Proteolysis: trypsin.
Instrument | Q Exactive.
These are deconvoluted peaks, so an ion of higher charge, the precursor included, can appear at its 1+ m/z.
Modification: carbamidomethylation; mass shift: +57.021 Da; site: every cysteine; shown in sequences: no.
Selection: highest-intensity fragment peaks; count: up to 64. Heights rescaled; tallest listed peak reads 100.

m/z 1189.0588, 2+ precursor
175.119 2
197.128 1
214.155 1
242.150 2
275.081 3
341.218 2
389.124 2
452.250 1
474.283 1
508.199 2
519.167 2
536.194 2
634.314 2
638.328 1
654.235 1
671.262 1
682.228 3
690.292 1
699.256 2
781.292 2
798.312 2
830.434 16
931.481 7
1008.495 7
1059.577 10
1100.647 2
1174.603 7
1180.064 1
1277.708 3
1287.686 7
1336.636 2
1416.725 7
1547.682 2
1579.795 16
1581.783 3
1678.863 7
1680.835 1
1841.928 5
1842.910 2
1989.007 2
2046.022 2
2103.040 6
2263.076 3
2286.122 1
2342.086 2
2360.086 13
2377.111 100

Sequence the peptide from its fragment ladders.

Taking the precursor at m/z 1189.0588 with its charge of 2+, we get a neutral mass of 2376.103 Da.

y series (read from the C-terminus; start 19.018, water plus a proton):
y1 175.119: +156.101 = R
y3 474.283: +299.164 = perhaps L/I + W (order unknown)
y4 634.314: +160.031 = C(+57.02)
y6 830.434: +196.120 = perhaps P + V (order unknown)
y7 931.481: +101.047 = T
y8 1059.577: +128.096 = K
y9 1174.603: +115.026 = D
y10 1287.686: +113.083 = L/I
y11 1416.725: +129.039 = E
y12 1579.795: +163.070 = Y
y13 1678.863: +99.068 = V
y14 1841.928: +163.065 = Y
y15 1989.007: +147.079 = F
y16 2046.022: +57.015 = G
y17 2103.040: +57.018 = G
y18 2263.076: +160.036 = C(+57.02)
Beyond the last y ion, up to the whole peptide (MH+): 114.03 = N

From a start of one proton (1.007), the b ions read from the N-terminal end:
b2 275.081: +274.074 = perhaps C(+57.02) + N (order unknown)
b(n) 389.124: +114.043 = possibly N, or G + G
b(n) 536.194: +147.070 = F
b(n) 699.256: +163.062 = Y
b(n) 1547.682: +848.426 = a stretch that the mass alone does not identify

These steps get as far as NCGGFYVYELDKT[gap 196.120]C[gap 299.164]R, leaving the gaps open. Leu and Ile weigh the same, so both are written L.

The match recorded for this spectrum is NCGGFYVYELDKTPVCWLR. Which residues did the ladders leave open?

Gap 196.120 -> PV (196.121)
Gap 299.164 -> WL (299.163)
Whole peptide: calculated 2376.103 Da, measured 2376.103.

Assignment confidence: 99%
Fragment ions: 175.119 y1 | 474.283 y3 | 634.314 y4 | 830.434 y6 | 931.481 y7 | 1059.577 y8 | 1174.603 y9 | 1287.686 y10 | 1416.725 y11 | 1579.795 y12 | 1678.863 y13 | 1841.928 y14 | 1989.007 y15 | 2046.022 y16 | 2103.040 y17 | 2263.076 y18 | 275.081 b2 | 389.124 b4 | 536.194 b5 | 699.256 b6 | 1547.682 b13 | 519.167 b5-NH3 | 682.228 b6-NH3 | 781.292 b7-NH3 | 508.199 a5 | 671.262 a6 | 1180.064 parent-H2O++ | 2377.111 parent | 197.128 int PV